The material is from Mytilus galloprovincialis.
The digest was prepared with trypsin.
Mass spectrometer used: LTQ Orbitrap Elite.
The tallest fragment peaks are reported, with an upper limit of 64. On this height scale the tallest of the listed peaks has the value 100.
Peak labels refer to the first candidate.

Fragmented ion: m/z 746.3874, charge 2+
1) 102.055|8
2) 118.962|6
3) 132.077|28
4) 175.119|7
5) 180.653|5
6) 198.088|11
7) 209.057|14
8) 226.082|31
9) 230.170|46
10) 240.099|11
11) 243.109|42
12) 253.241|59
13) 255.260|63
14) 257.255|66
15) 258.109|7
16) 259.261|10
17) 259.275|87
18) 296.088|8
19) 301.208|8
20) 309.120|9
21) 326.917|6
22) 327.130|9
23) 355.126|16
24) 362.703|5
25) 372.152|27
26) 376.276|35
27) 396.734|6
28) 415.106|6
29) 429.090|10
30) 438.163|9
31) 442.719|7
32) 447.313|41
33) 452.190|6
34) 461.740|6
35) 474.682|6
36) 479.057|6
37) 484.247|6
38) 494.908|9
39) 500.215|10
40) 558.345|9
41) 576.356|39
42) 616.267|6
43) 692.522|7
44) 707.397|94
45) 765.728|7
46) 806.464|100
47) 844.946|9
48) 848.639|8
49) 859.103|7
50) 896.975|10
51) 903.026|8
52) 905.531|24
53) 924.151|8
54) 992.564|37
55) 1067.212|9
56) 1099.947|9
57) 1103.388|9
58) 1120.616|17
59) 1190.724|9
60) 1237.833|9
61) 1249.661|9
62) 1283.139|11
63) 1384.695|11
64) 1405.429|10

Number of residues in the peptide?
Residues: 11.

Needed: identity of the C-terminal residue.
The residue is lysine (K).

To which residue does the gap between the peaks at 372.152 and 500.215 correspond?
That is a gap of 128.063, so it matches glutamine (Q) (residue mass 128.059).

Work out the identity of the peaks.
102.055 [immonium E], 226.082 [b2-NH3], 230.170 [tag ion], 240.099 [int(QE-H2O)], 243.109 [b2], 258.109 [int(QE)], 355.126 [b3-NH3], 372.152 [b3], 376.276 [y1], 447.313 [y2], 500.215 [b4], 558.345 [y3-H2O], 576.356 [y3], 707.397 [y4], 806.464 [y5], 905.531 [y6], 992.564 [y7], 1120.616 [y8], 1249.661 [y9]

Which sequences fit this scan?
NQEQSVVMEAK[+229.1629]
Confidence in the match: near certain

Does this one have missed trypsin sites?
The peptide contains none.